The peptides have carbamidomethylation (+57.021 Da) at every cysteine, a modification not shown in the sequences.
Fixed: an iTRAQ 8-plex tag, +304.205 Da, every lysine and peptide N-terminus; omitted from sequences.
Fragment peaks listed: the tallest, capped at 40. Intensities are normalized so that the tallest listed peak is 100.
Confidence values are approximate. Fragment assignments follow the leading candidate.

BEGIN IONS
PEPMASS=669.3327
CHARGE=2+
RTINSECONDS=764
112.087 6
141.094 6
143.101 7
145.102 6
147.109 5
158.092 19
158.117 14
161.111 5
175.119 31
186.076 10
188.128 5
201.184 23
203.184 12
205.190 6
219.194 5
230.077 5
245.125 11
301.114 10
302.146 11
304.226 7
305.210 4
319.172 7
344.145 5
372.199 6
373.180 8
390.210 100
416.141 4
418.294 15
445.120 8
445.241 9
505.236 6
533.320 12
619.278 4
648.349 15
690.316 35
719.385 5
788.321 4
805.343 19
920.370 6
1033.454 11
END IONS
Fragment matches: 112.087 -> imm(R-NH3) | 158.092 -> y1-NH3 | 175.119 -> y1 | 230.077 -> ND internal | 245.125 -> y2-NH3 | 301.114 -> DAN internal | 302.146 -> y3-NH3 | 305.210 -> intact tag | 319.172 -> y3 | 372.199 -> y4-H2O | 373.180 -> y4-NH3 | 390.210 -> y4 | 416.141 -> DDAN internal | 418.294 -> b1 | 505.236 -> y5 | 533.320 -> b2 | 619.278 -> y6 | 648.349 -> b3 | 690.316 -> y7 | 719.385 -> b4 | 788.321 -> y8-NH3 | 805.343 -> y8 | 920.370 -> y9
Peptide matches: {"LDDANDAGSR": "99%"}
Monoisotopic mass: 1336.6526 Da
Error: -1.3 ppm
Matched intensity: 71%
Bonds covered: 8 of 9
Observed mass: 1336.651 Da

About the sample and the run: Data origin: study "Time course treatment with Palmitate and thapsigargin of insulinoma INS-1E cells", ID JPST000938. The sample is from Rattus rattus. Experimental condition: material: INS-1E insulinoma cells; strain: INS-1E. The protease here was trypsin. Spectra from LTQ Orbitrap Velos, fragmentation method HCD.